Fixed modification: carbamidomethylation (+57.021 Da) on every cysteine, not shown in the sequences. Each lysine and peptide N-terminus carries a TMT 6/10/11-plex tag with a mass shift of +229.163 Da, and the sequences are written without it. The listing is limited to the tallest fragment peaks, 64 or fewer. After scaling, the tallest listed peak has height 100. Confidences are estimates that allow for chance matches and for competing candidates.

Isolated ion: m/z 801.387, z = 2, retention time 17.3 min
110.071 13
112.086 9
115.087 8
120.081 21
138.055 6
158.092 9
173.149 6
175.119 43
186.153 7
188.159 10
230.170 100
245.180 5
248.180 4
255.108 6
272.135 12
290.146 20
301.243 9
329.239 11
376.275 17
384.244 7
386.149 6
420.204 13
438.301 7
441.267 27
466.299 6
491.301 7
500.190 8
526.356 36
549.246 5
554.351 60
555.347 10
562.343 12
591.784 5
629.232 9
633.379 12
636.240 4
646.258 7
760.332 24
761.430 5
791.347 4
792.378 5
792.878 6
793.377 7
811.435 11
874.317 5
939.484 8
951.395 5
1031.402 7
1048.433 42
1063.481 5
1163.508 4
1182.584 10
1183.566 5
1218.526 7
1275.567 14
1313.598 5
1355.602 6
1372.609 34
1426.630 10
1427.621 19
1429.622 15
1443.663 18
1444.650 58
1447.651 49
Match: PGGLPCQNEMNR
Conf.: 99%
PTMs: only the fixed ones; Molecular formula: C62[13C]4H109N20[15N]O21S2; Calculated monoisotopic mass: 1600.7653 Da; Share of listed intensity explained: 50%; Backbone bonds with an ion: 10 of 11; Source protein: Testican-1 (SPOCK1, Q08629); Residues: 308-319; Organism: Homo sapiens; Observed mass: 1600.759 Da
Explained peaks:
ion	m/z
whole tag	230.170
b4	554.351
y1	175.119
y8	1048.433
a4	526.356
b3	441.267
y11	1275.567
y3	420.204
y2-NH3	272.135
b6	811.435
b9	1182.584
int. PCQNE	629.232
imm. R-NH3	112.086
y1-NH3	158.092
b7	939.484
int. PCQN	500.190
b2	384.244
y10	1218.526
y8-NH3	1031.402
y5-NH3	646.258
prec-NH3++ isotope	793.377
int. PCQ	386.149
prec-NH3++	792.878
y4	549.246
y7	951.395
prec-H2O++	792.378
y6	791.347

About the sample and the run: Sampled organism(s): Homo sapiens. Recorded for this sample: material: vitreous humor. Digestion: trypsin. These are HCD spectra acquired on Orbitrap Exploris 480.